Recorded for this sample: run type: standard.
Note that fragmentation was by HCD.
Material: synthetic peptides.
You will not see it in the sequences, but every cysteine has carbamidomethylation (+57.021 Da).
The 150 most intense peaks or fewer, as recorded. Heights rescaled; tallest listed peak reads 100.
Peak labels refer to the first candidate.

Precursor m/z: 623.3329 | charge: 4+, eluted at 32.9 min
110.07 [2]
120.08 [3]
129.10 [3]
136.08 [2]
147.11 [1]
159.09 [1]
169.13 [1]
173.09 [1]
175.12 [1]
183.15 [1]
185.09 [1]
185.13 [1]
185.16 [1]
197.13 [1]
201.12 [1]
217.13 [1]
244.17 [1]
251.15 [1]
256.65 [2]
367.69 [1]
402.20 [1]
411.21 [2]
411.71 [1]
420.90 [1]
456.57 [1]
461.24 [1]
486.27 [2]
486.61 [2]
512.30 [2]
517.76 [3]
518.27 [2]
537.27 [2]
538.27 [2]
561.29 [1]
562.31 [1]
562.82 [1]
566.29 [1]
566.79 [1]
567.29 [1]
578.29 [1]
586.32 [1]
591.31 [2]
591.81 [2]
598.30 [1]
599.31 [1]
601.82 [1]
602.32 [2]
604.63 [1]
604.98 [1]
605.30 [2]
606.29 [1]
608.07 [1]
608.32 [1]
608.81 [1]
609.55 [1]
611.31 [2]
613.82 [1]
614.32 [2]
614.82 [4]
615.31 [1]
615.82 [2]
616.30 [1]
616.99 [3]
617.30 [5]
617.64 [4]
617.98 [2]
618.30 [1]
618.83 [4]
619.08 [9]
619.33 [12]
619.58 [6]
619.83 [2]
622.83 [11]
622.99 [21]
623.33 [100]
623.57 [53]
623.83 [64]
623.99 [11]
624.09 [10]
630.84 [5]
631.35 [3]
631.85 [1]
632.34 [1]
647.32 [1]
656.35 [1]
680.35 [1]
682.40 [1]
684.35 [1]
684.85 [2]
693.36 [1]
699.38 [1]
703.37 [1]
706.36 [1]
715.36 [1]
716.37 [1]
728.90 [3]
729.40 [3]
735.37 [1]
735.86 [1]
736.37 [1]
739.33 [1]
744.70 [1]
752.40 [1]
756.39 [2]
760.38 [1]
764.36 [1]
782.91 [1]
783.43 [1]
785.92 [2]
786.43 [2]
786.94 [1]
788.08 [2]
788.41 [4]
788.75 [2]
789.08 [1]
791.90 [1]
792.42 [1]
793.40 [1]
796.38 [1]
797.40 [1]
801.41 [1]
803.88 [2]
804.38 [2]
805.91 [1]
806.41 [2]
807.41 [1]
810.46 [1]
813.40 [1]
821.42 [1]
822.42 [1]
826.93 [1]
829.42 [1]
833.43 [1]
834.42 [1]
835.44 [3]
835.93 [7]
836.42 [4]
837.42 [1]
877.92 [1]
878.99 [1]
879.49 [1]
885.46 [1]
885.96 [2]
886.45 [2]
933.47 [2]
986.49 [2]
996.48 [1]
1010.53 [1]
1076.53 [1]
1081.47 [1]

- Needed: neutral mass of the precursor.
  Mass (neutral) 2489.302 Da, computed as (m/z − 1.00728) × 4.

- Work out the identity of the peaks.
  y1 (175.12) | y4 (512.30) | y4++ (256.65) | y6 (682.40) | y7 (810.46) | y9 (1010.53) | y10++ (562.31) | y11++ (630.84) | y11+++ (420.90) | y13++ (728.90) | y13+++ (486.27) | y14++ (785.92) | y15++ (835.44) | y16++ (878.99) | y16+++ (586.32) | y21+++ (788.08) | y21++++ (591.31) | b6++ (367.69) | b7 (821.42) | b7++ (411.21) | b9++ (517.76) | b10++ (566.29) | b12++ (684.35) | b12+++ (456.57) | b14+++ (537.27) | b17++ (933.47) | y15-NH3++ (826.93) | b7-H2O++ (402.20) | precursor-H2O++++ (618.83) | precursor-NH3++++ (619.08) | precursor++++ (623.33) | imm. H (110.07) | imm. W (159.09) | b7++ isotope (411.71) | y13+++ isotope (486.61) | b9++ isotope (518.27) | b10++ isotope (566.79) | b10++ 2nd isotope (567.29) | precursor-NH3++++ isotope (619.33) | precursor-NH3++++ 2nd isotope (619.58) | precursor-NH3++++ 3rd isotope (619.83) | y11++ isotope (631.35) | y11++ 2nd isotope (631.85) | b12++ isotope (684.85) | y13++ isotope (729.40) | y21+++ isotope (788.41) | y21+++ 2nd isotope (788.75) | y21+++ 3rd isotope (789.08) | b7 isotope (822.42) | y16++ isotope (879.49)

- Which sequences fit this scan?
  KPNWAHSVNPVHLEAQGIHISR (firm)